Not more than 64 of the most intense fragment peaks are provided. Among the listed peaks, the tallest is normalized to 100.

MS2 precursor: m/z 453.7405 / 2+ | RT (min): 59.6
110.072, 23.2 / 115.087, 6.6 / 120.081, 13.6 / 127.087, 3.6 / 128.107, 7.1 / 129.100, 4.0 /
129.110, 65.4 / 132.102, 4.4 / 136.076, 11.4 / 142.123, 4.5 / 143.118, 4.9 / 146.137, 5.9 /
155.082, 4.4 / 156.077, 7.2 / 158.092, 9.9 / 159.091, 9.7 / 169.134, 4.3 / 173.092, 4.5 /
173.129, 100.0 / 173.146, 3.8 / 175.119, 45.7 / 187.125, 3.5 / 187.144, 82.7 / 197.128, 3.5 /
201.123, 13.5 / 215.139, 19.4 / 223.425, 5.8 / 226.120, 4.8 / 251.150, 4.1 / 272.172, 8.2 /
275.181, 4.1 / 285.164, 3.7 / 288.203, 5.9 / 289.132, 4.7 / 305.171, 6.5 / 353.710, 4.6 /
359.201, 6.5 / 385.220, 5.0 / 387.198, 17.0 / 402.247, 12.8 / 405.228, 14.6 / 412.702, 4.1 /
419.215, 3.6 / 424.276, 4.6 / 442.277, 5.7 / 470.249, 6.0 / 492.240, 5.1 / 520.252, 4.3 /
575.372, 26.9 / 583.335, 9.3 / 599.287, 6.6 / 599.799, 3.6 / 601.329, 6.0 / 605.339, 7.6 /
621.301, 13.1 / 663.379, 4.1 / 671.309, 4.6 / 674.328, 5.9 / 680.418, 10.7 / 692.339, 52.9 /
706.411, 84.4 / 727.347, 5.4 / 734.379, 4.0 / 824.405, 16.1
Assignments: a2+ = 187.14, y6+ = 692.34, y1+ = 175.12, b2+ = 215.14, y3+ = 405.23, y5+ = 621.30, y1-NH3+ = 158.09, y6-H2O+ = 674.33, y2-NH3+ = 289.13, y4+ = 520.25, b2-H2O+ = 197.13
Best candidate: TLATDVMR
Estimated confidence: secure, 99%
Other contenders: none found
PTMs: none; Calculated mass: 905.4641 Da; Error: +2.6 ppm; Share of listed intensity explained: 30%; Cleavages seen: 5 of 7; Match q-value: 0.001; Order taken from the database: T1-L2, V6-M7

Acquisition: Species sampled: Homo sapiens. Sample conditions: material: brain tissue, entorhinal cortex; clinical group: Alzheimer's disease (Braak stage III-IV); extract: NAS-d3 chemical acetylation, unenriched peptides (global proteome and acetylome). Proteolysis was carried out with trypsin. Mass spectrometer: Q Exactive HF. Fragmentation method: HCD.